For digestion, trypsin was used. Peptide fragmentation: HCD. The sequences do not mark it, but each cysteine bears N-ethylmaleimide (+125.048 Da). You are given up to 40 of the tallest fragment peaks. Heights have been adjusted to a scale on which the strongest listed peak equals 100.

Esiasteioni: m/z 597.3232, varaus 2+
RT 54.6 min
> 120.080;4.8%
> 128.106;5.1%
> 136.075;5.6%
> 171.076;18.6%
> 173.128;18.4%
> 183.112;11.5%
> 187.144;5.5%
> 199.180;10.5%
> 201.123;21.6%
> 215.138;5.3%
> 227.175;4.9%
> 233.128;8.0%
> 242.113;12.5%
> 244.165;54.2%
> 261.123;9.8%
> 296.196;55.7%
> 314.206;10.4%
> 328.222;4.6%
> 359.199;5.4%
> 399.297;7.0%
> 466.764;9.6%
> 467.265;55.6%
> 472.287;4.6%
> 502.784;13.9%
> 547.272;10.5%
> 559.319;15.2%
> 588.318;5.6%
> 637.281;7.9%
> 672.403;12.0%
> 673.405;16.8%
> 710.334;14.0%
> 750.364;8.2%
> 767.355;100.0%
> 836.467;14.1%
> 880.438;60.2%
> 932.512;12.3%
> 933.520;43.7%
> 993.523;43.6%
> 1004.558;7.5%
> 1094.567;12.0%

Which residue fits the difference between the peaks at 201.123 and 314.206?
Subtraction gives 113.083, which matches the residue mass of leucine or isoleucine (L/I) (113.084).

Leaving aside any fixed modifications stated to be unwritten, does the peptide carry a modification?
No modifications to list.

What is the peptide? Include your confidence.
VTLLGYTSDPK
Posterior probability: 99%

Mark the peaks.
y2 (244.165), y5 (547.272), y6 (710.334), y7 (767.355), y8 (880.438), y9 (993.523), y10 (1094.567), b2 (201.123), b3 (314.206), b2-H2O (183.112), b3-H2O (296.196), a2 (173.128), p-H2O^2 (588.318), int(TL-CO) (187.144), int(LL-CO) (199.180), int(TL) (215.138), int(LL) (227.175), int(TLL) (328.222), imm Y (136.075)

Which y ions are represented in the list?
y2, y5, y6, y7, y8, y9 and y10.

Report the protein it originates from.
RHTO0S07e06722g1_1 (RHTO0S_07e06722g, A0A061AZH1, Rhodotorula toruloides), residues 148 to 158 (other genes whose proteins hold it: 3).

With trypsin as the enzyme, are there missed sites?
Missed sites: 0.

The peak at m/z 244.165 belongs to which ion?
The signal at m/z 244.165 corresponds to y2, namely the last 2 residues (PK), charge 1+.